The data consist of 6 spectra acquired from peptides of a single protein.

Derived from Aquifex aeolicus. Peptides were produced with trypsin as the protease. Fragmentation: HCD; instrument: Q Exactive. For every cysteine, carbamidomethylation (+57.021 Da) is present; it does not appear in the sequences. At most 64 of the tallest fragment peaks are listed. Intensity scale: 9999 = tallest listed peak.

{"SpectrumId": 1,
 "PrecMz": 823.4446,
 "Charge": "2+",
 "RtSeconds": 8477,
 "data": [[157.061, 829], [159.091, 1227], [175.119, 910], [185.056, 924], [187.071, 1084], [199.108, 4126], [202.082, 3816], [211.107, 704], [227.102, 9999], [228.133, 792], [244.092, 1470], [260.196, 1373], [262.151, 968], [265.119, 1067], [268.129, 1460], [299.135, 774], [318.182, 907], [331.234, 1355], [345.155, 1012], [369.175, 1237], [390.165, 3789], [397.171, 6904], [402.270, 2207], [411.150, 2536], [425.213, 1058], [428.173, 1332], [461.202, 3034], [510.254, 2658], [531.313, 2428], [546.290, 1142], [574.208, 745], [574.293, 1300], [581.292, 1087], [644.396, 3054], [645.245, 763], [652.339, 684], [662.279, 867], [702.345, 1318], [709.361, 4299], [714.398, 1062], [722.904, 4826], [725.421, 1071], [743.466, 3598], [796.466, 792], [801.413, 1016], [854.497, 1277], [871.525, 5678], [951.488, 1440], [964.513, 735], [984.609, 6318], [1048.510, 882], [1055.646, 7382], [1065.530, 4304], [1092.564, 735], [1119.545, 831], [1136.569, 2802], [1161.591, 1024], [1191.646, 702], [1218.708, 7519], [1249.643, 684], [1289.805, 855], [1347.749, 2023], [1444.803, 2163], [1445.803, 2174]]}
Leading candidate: SNPEYALQVLEAALK, probability 99%
Identified fragments: 185.056 is b2-NH3; 199.108 is internal PE-CO; 202.082 is b2; 227.102 is internal PE; 228.133 is internal QV; 260.196 is y2; 299.135 is b3; 331.234 is y3; 390.165 is internal PEY; 402.270 is y4; 411.150 is b4-NH3; 428.173 is b4; 461.202 is internal PEYA; 531.313 is y5; 644.396 is y6; 645.245 is b6-NH3; 662.279 is b6; 702.345 is internal PEYALQ; 714.398 is y13-NH3(2+); 722.904 is y13(2+); 743.466 is y7; 854.497 is y8-NH3; 871.525 is y8; 984.609 is y9; 1055.646 is y10; 1218.708 is y11; 1347.749 is y12; 1444.803 is y13; 1445.803 is y13 isotope

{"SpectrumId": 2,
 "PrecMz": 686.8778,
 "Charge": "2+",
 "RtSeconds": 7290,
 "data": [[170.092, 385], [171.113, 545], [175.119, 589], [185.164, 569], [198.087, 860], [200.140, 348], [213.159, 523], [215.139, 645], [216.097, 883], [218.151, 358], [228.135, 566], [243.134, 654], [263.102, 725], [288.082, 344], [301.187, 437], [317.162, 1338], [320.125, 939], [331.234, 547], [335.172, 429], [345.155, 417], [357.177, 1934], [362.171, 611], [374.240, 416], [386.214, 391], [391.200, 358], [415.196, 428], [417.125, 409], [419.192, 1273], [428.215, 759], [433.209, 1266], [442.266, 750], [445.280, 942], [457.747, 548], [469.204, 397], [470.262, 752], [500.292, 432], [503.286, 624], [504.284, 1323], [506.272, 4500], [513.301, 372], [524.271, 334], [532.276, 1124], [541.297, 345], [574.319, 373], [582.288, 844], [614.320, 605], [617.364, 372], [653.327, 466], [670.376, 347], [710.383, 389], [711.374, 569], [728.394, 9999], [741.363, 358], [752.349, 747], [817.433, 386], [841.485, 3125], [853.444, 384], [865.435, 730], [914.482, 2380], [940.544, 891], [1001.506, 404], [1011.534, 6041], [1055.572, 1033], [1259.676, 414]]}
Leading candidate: LGFDVIPQENLK, probability 99%
Identified fragments: 171.113 is b2; 320.125 is internal GFD; 357.177 is internal ENL; 362.171 is internal FDV; 374.240 is y3; 415.196 is b4-H2O; 419.192 is internal GFDV; 433.209 is b4; 469.204 is internal PQEN; 503.286 is y4; 504.284 is a5; 532.276 is b5; 582.288 is internal PQENL; 614.320 is y5-NH3; 710.383 is y6-H2O; 711.374 is y6-NH3; 728.394 is y6; 841.485 is y7; 853.444 is b8-NH3; 940.544 is y8; 1055.572 is y9
Likely co-fragmented peptide: GGTFPPDLEEAIK, charge 2, m/z 687.35; its peaks: 216.097 is b3; 331.234 is y3; 817.433 is y7; 914.482 is y8; 1011.534 is y9

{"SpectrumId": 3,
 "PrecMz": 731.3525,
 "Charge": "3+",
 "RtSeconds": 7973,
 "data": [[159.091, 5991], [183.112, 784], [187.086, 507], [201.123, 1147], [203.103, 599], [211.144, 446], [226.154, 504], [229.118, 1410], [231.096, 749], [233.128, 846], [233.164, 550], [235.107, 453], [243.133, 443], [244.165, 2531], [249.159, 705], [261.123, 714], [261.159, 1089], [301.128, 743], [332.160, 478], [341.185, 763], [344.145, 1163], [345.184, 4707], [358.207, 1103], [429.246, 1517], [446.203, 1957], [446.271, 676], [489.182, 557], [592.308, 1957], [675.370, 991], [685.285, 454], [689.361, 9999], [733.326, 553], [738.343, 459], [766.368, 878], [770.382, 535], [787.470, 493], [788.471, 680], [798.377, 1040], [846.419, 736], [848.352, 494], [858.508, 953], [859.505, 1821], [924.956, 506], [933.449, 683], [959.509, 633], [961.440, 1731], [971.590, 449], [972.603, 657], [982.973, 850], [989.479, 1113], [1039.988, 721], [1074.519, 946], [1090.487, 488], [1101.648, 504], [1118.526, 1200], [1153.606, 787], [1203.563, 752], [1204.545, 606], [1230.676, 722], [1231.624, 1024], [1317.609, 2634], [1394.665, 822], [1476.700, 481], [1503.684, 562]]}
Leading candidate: LDDFGIHYIEGGWPYANPK, probability 99%
Identified fragments: 159.091 is Imm-W; 201.123 is a2; 226.154 is y2-H2O; 229.118 is b2; 233.128 is internal PY-CO; 235.107 is internal YA; 243.133 is internal IE; 244.165 is y2; 261.123 is internal PY; 301.128 is internal HY; 332.160 is internal PYA; 341.185 is y3-NH3; 344.145 is b3; 345.184 is y6(2+); 358.207 is y3; 429.246 is y4; 446.203 is internal PYAN; 592.308 is y5; 689.361 is y6; 766.368 is y13(2+); 770.382 is a7; 798.377 is b7; 924.956 is y16(2+); 933.449 is a8; 961.440 is b8; 989.479 is y9; 1039.988 is y18(2+); 1074.519 is b9; 1118.526 is y10; 1203.563 is b10; 1317.609 is b12; 1394.665 is y12; 1503.684 is b13
Likely co-fragmented peptide: TEEEIAELVGLTR, charge 2, m/z 730.39; its peaks: 231.096 is b2; 446.271 is y4; 489.182 is b4; 787.470 is y7; 858.508 is y8; 971.590 is y9

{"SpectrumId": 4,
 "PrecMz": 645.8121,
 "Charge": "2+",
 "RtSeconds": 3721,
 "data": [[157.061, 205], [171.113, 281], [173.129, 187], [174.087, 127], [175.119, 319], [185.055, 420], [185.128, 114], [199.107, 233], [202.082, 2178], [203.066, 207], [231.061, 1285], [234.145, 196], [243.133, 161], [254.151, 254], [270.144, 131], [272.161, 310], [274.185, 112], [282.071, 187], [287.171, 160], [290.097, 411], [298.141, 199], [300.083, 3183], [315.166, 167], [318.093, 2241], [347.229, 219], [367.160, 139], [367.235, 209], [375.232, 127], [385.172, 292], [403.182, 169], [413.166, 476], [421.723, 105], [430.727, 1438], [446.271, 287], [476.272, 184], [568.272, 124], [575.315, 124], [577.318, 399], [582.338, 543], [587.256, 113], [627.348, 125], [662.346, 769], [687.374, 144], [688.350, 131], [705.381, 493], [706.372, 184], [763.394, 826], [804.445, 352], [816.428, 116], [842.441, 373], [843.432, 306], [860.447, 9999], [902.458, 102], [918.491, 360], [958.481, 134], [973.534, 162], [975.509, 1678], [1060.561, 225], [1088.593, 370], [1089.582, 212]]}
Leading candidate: DDSLPTSEATVR, probability 99%
Identified fragments: 171.113 is internal PT-CO; 175.119 is y1; 199.107 is internal PT; 203.066 is a2; 231.061 is b2; 254.151 is internal ATV-H2O; 272.161 is internal ATV; 274.185 is y2; 290.097 is a3; 300.083 is b3-H2O; 318.093 is b3; 375.232 is y3; 413.166 is b4-H2O; 421.723 is y8-H2O(2+); 430.727 is y8(2+); 446.271 is y4; 575.315 is y5; 662.346 is y6; 763.394 is y7; 842.441 is y8-H2O; 860.447 is y8; 973.534 is y9; 1060.561 is y10
Likely co-fragmented peptide: SNIGNVQTELSK, charge 2, m/z 645.34; its peaks: 202.082 is b2; 234.145 is y2; 315.166 is b3; 347.229 is y3; 476.272 is y4; 577.318 is y5; 705.381 is y6; 804.445 is y7; 918.491 is y8; 975.509 is y9; 1088.593 is y10

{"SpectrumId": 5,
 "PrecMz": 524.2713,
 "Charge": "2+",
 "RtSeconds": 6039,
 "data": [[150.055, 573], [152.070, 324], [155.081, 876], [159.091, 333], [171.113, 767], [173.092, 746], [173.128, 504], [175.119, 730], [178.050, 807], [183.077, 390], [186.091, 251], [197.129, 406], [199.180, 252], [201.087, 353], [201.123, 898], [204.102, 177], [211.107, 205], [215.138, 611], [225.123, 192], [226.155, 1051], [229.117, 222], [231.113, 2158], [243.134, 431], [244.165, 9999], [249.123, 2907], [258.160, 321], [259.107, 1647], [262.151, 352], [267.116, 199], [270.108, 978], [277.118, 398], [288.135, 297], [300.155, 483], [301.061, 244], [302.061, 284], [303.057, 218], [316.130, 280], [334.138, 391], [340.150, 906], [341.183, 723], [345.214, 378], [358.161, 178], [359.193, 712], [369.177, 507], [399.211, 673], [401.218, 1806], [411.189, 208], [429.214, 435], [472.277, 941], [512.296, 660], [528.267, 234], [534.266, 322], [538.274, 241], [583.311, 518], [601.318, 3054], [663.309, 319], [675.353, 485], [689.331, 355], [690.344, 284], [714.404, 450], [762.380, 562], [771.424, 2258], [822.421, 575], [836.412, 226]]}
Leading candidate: EFGIEIDPK, probability 99%
Identified fragments: 171.113 is internal GI; 201.123 is internal ID-CO; 215.138 is internal IE-CO; 225.123 is internal IE-H2O; 226.155 is y2-H2O; 229.117 is internal ID; 243.134 is internal IE; 244.165 is y2; 249.123 is a2; 259.107 is b2-H2O; 277.118 is b2; 300.155 is internal GIE; 316.130 is b3-H2O; 334.138 is b3; 340.150 is internal EID-H2O; 341.183 is y3-H2O; 358.161 is internal EID; 359.193 is y3; 429.214 is b4-H2O; 472.277 is y4; 583.311 is y5-H2O; 601.318 is y5; 714.404 is y6; 771.424 is y7

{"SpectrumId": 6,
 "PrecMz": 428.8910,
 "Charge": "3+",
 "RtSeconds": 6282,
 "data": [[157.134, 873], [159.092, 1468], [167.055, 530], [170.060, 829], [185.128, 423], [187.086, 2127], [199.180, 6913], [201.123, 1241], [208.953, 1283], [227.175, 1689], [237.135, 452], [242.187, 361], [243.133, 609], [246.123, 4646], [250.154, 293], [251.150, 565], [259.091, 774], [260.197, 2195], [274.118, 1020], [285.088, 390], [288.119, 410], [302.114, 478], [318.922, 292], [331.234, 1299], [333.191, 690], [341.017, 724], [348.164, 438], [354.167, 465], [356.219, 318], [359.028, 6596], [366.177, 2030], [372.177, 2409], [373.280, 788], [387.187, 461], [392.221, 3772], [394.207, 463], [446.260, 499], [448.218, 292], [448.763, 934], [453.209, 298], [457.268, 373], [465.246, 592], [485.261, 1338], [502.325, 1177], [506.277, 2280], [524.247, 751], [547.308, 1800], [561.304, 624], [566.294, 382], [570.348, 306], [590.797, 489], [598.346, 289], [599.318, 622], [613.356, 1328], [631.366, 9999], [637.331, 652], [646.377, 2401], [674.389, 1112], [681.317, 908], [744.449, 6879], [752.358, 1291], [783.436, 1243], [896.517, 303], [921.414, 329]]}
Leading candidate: SWDLHVTDALK, probability 99%
Identified fragments: 159.092 is Imm-W; 242.187 is y2-H2O; 246.123 is a2; 260.197 is y2; 274.118 is b2; 288.119 is internal TDA; 331.234 is y3; 366.177 is internal DLH; 387.187 is internal VTDA; 392.221 is y7(2+); 446.260 is y4; 448.763 is y8(2+); 453.209 is internal HVTD; 465.246 is internal DLHV; 506.277 is y9(2+); 547.308 is y5; 590.797 is y10-NH3(2+); 599.318 is y10(2+); 646.377 is y6; 783.436 is y7; 896.517 is y8

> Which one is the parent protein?
(R)-citramalate synthase (cimA, O66682).

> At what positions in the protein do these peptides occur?
LDDFGIHYIEGGWPYANPK (35-53), SWDLHVTDALK (107-117), SNPEYALQVLEAALK (154-168), LGFDVIPQENLK (257-268), EFGIEIDPK (346-354), DDSLPTSEATVR (411-422).

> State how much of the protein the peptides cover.
The peptides cover 78 of the 528 residues, i.e. 15%.